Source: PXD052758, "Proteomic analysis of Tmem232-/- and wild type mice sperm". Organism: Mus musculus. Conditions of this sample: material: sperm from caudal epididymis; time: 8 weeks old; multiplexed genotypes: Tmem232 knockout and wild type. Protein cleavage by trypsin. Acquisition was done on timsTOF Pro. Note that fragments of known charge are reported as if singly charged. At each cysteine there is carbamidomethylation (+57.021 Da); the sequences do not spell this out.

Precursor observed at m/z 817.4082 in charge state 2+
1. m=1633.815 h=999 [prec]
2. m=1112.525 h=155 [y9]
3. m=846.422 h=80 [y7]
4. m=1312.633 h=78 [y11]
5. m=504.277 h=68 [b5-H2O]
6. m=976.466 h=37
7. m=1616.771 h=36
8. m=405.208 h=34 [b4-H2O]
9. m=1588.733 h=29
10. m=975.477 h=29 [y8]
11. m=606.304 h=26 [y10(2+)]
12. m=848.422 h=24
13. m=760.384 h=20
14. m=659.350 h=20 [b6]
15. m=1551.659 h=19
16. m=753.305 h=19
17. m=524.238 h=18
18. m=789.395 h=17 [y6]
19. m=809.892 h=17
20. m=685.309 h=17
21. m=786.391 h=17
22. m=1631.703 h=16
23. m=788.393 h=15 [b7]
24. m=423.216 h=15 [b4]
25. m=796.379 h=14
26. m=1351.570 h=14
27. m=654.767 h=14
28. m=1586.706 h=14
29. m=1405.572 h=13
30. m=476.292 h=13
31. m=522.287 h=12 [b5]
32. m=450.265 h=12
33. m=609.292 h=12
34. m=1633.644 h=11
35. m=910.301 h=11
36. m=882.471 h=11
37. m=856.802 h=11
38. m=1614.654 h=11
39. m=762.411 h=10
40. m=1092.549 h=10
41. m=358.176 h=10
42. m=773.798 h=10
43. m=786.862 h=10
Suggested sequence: (pyro)-QPITVHEGQNICVR
Est. probability: 90%
Modified residues: cyclisation to pyroglutamate on the N-terminus
Molecular formula: C69H112N22O22S
Calculated mass: 1632.8042 Da
Precursor error: -1.5 ppm
Share of listed intensity explained: 76%
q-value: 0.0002
Source protein: Protein arginine N-methyltransferase 5 (Prmt5, Q8CIG8)
Species: Mus musculus
Neutral mass: 1632.802 Da